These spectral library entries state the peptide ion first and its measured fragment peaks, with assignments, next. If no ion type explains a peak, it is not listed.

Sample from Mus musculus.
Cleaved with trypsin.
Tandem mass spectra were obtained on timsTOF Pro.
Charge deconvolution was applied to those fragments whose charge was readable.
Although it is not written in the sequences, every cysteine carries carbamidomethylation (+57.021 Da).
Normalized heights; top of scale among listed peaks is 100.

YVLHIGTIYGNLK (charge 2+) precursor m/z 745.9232
235.14 = 1.62 [a2]
251.15 = 2.88 [internal-LH]
263.14 = 1.28 [b2]
364.23 = 1.47 [internal-LHI]
414.23 = 1.52 [y4-NH3]
431.26 = 2.61 [y4]
485.29 = 5.22 [a4]
513.28 = 15.42 [b4]
594.32 = 2.80 [y5]
598.37 = 5.23 [a5]
626.36 = 11.69 [b5]
707.41 = 2.02 [y6]
766.42 = 1.08 [b7-H2O]
808.45 = 4.26 [y7]
865.48 = 30.54 [y8]
879.51 = 1.27 [b8-H2O]
897.52 = 3.00 [b8]
978.56 = 17.03 [y9]
1060.59 = 1.01 [b9]
1097.60 = 2.98 [y10-H2O]
1115.62 = 22.24 [y10]
1117.61 = 1.18 [b10]
1228.70 = 21.47 [y11]
1231.64 = 1.62 [b11]
1327.76 = 4.18 [y12]
1344.72 = 2.17 [b12]
1490.83 = 100.00 [p]
Probability correct: 0.99

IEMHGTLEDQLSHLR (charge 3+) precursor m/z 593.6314
243.13 = 14.67 [b2]
425.26 = 26.66 [y3]
511.23 = 12.91 [b4]
512.29 = 100.00 [y4]
625.38 = 62.33 [y5]
626.32 = 10.50 [y11-NH3^2]
651.29 = 21.15 [b6-H2O]
669.30 = 11.89 [b6]
736.41 = 36.22 [y6-NH3]
764.38 = 8.69 [b7-H2O]
868.46 = 56.62 [y7]
911.43 = 8.68 [b8]
979.50 = 8.19 [y8-H2O]
980.48 = 14.31 [y8-NH3]
997.50 = 34.92 [y8]
1026.45 = 23.24 [b9]
1154.51 = 15.55 [b10]
1268.66 = 53.61 [y11]
1388.69 = 28.61 [y12-NH3]
1405.71 = 62.39 [y12]
1536.75 = 30.72 [y13]
1647.79 = 14.08 [y14-H2O]
1665.79 = 37.33 [y14]
Probability correct: 0.99

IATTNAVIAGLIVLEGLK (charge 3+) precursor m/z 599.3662
284.20 = 5.46 [internal-AVI]
300.15 = 7.45 [internal-LEG]
317.22 = 9.44 [y3]
388.18 = 12.82 [internal-ATTN]
446.26 = 24.61 [y4]
501.27 = 9.67 [b5]
544.31 = 7.89 [a6]
559.34 = 51.27 [y5]
572.30 = 46.53 [b6]
653.36 = 19.71 [b7-H2O]
654.35 = 21.46 [b7-NH3]
658.41 = 100.00 [y6]
671.37 = 59.42 [b7]
766.45 = 12.92 [b8-H2O]
771.50 = 90.04 [y7]
784.46 = 6.92 [b8]
855.49 = 19.63 [b9]
884.58 = 19.31 [y8]
912.52 = 13.12 [b10]
941.60 = 71.34 [y9]
1012.64 = 36.74 [y10]
1125.72 = 13.60 [y11]
Probability correct: 0.99

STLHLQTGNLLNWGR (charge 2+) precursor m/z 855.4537
411.23 = 1.34 [a4]
439.23 = 4.06 [b4]
532.26 = 1.44 [y4]
552.31 = 4.17 [b5]
680.37 = 3.60 [b6]
781.42 = 1.66 [b7]
929.49 = 2.89 [y8]
1030.54 = 2.92 [y9]
1158.60 = 4.11 [y10]
1271.68 = 2.36 [y11]
1408.74 = 7.96 [y12]
1521.82 = 1.87 [y13]
1709.90 = 100.00 [p]
Probability correct: 0.99